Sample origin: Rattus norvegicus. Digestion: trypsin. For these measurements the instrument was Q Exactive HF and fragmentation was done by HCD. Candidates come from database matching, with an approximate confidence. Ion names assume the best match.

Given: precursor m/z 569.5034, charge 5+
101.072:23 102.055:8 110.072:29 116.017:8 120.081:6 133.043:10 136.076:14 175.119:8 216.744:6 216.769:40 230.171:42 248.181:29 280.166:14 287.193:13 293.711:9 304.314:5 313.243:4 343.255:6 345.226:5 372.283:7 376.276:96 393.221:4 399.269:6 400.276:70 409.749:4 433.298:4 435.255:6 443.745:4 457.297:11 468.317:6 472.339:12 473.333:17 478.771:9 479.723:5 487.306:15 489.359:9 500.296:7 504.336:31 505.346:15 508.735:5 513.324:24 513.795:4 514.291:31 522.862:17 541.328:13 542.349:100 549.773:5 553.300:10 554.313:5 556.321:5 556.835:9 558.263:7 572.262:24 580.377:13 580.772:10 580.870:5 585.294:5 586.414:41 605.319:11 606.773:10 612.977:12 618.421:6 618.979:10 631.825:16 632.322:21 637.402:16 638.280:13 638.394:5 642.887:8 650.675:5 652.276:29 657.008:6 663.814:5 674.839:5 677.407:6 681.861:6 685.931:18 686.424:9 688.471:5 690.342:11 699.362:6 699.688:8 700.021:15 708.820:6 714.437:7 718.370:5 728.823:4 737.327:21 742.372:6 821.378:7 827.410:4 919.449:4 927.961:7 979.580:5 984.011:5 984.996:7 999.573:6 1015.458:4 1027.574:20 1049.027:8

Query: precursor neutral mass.
2842.481 Da, the result of (m/z minus 1.00728) times 5.

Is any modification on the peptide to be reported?
Yes. Present: a TMT 6/10/11-plex tag on the N-terminus, carbamidomethylation on C9, a TMT 6/10/11-plex tag on K16 and a TMT 6/10/11-plex tag on K19.

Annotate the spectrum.
y(1) at 376.276 | y(2) at 489.359 | y(3) at 586.414 | y(3)²⁺ at 293.711 | y(4)²⁺ at 472.339 | y(5)²⁺ at 522.862 | y(6)²⁺ at 580.377 | y(7)²⁺ at 637.402 | y(8)²⁺ at 685.931 | y(9)²⁺ at 714.437 | b(4) at 690.342 | b(5) at 821.378 | b(6)²⁺ at 479.723 | b(7) at 1015.458 | b(8)²⁺ at 572.262 | b(9)²⁺ at 652.276 | b(10)²⁺ at 708.820 | b(11)²⁺ at 737.327 | y(8)-NH3²⁺ at 677.407 | b(11)-NH3²⁺ at 728.823 | immonium Q at 101.072 | immonium E at 102.055 | immonium H at 110.072 | immonium C(cam) at 133.043 | intact tag at 230.171

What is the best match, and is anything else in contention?
1. (tmt)-AMEEMHGQC(cam)LGPNDTK(tmt)PIK(tmt) [very high, 99%]

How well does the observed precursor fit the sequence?
With a calculated m/z of 569.5022, the error comes to +2.0 ppm.

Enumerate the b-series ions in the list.
b4, b5, b6, b7, b8, b9, b10 and b11.